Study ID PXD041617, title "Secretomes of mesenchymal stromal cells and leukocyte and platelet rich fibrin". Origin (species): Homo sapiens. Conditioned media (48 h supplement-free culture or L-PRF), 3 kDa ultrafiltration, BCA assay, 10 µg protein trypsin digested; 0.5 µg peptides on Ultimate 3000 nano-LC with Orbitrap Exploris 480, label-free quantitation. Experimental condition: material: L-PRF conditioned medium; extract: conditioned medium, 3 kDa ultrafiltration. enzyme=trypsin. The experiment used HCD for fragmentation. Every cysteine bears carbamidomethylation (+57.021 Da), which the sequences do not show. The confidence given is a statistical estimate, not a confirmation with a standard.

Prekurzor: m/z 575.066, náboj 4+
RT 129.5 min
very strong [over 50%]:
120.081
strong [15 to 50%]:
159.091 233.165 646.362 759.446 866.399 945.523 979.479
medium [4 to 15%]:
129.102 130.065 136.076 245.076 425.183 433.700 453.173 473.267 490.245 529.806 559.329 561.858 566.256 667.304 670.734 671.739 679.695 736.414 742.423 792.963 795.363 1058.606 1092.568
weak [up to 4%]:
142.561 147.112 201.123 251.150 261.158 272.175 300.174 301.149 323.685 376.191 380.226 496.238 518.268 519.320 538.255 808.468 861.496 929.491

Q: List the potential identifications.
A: FIDEAHITQALIWLSQRQK
Match probability: 99%

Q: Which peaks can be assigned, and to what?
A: Imm-F at 120.081 | y1-H2O+ at 129.102 | y1+ at 147.112 | Imm-W at 159.091 | int(LS) at 201.123 | a2+ at 233.165 | int(DE) at 245.076 | int(HI) at 251.150 | b2+ at 261.158 | int(TQA) at 301.149 | y5++ at 323.685 | b3+ at 376.191 | y6++ at 380.226 | int(DEAH) at 453.173 | y7++ at 473.267 | y8++ at 529.806 | y4+ at 559.329 | y5+ at 646.362 | y17+++ at 679.695 | y12++ at 736.414 | y6-NH3+ at 742.423 | y6+ at 759.446 | y13++ at 792.963 | y14++ at 861.496 | y7+ at 945.523 | y8+ at 1058.606

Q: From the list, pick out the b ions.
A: b2 and b3.

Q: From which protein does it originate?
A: Alpha-2-macroglobulin (A2M, P01023), residues 1057 to 1075.

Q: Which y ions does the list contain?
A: y1, y4, y5, y6, y7, y8, y12, y13, y14 and y17.

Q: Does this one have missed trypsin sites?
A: missed=1; after R17.